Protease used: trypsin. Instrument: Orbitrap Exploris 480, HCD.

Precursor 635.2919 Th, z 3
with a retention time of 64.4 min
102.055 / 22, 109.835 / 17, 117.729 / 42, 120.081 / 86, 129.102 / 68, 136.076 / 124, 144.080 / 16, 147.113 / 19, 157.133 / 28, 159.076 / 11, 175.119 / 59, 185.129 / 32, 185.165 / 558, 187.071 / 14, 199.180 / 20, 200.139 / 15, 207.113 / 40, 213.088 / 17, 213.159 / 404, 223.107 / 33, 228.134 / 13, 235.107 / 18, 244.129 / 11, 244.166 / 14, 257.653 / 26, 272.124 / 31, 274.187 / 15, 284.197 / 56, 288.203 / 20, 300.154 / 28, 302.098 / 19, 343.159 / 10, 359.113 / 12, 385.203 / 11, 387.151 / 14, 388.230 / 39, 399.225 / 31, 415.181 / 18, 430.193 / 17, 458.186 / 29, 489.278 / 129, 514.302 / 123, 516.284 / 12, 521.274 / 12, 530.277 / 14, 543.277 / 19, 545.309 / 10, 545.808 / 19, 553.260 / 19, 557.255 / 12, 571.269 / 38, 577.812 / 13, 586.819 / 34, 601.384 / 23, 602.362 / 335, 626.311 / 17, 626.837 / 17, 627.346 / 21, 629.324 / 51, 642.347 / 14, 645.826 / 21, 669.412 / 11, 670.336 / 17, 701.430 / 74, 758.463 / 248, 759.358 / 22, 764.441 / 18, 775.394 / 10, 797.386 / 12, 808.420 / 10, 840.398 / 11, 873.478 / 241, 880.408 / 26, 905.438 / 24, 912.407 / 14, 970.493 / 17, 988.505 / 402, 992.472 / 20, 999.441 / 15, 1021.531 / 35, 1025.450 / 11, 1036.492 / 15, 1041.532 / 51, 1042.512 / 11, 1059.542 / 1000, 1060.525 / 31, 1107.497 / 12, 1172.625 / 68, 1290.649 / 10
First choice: YKDGVAYDSFEDPELR, strong, 90%
PTMs: none
Calculated mass: 1902.8636 Da
Mass error: -5.1 ppm
Explained intensity: 11%
Bond coverage: 7 of 15
Observed mass: 1902.854 Da
Peak assignments:
| m/z | ion |
|---|---|
| 102.055 | imm(E) |
| 120.081 | imm(F) |
| 136.076 | imm(Y) |
| 175.119 | y1+ |
| 257.653 | y4++ |
| 288.203 | y2+ |
| 514.302 | y4+ |
| 629.324 | y5+ |
| 797.386 | b7+ |
| 905.438 | y7+ |
| 912.407 | b8+ |
| 992.472 | y8+ |
| 999.441 | b9+ |
| 1107.497 | y9+ |